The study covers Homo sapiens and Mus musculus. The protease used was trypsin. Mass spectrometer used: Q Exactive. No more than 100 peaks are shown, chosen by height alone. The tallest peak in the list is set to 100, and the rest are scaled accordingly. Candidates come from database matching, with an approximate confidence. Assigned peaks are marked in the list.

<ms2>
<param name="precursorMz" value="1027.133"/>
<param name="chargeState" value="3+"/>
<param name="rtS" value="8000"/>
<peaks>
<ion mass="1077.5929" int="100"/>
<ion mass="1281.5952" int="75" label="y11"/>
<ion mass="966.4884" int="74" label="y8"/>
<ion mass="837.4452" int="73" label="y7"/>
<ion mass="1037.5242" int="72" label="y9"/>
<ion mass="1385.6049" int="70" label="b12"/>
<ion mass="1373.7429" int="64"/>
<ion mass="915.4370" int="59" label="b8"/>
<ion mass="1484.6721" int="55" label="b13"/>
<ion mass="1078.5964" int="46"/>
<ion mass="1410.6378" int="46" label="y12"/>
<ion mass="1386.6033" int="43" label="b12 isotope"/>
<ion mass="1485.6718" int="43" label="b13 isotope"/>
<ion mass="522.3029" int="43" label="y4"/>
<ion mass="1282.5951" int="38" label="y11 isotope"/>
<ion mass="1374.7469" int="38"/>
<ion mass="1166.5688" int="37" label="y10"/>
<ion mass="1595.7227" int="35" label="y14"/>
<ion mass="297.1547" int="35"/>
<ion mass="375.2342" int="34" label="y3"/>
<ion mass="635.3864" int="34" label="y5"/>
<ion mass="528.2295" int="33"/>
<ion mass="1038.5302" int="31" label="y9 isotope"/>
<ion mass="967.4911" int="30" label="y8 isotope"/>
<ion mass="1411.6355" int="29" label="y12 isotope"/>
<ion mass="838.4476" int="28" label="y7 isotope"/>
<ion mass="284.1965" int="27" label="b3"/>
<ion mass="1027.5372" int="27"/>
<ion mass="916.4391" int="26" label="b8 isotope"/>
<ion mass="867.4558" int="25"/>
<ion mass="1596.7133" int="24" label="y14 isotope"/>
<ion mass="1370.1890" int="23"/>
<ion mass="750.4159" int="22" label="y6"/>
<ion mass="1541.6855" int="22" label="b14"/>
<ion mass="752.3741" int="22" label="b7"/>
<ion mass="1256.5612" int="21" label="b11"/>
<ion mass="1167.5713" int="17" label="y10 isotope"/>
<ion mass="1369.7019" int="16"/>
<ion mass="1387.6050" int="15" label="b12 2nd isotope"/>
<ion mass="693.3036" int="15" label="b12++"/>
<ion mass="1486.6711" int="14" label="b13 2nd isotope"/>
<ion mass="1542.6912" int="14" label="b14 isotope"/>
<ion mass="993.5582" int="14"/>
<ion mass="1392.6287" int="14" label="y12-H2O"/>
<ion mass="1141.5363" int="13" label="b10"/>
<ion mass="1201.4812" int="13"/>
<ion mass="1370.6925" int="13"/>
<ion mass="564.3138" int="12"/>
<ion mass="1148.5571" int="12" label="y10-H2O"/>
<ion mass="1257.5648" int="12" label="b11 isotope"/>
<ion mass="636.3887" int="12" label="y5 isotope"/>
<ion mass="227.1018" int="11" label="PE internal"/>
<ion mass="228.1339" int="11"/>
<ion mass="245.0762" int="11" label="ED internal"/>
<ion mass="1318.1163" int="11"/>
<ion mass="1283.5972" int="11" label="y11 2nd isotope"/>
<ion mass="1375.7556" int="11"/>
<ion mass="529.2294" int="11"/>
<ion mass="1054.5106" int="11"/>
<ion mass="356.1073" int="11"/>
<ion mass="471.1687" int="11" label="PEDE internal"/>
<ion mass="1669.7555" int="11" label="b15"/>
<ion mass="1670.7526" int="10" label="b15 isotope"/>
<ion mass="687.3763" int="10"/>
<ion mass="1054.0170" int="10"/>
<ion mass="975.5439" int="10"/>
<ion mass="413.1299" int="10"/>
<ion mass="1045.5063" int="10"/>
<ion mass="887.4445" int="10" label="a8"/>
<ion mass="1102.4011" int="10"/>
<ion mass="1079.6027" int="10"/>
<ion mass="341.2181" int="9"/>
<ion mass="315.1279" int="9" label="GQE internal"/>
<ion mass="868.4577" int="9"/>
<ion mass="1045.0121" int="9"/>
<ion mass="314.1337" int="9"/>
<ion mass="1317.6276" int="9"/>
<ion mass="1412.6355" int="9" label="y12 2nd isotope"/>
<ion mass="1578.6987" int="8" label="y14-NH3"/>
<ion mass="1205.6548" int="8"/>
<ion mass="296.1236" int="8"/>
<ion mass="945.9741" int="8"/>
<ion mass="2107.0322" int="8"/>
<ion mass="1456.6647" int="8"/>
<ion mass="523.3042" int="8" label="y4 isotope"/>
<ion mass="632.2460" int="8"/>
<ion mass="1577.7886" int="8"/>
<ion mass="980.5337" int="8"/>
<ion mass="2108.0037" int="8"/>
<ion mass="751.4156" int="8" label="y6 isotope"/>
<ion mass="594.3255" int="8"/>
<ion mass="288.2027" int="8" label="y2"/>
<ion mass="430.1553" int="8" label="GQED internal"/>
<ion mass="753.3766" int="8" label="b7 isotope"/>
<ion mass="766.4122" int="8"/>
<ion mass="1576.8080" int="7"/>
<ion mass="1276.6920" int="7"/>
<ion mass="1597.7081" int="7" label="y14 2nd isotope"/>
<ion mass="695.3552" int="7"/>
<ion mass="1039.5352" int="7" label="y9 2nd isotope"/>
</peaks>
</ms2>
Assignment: ALVLDCHYPEDEVGQEDEAESDIFSIR - 0.99
Modified residues: none
Formula: C132H199N33O50S
Explained intensity: 65%
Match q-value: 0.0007
Source protein: Complement component 1 Q subcomponent-binding protein, mitochondrial (C1QBP, Q07021)
Residues: 181-207
Organism: Homo sapiens
Observed mass: 3078.377 Da
Residues the ladder does not order: A1-V3, L4-H7, P9-E10, I26-R27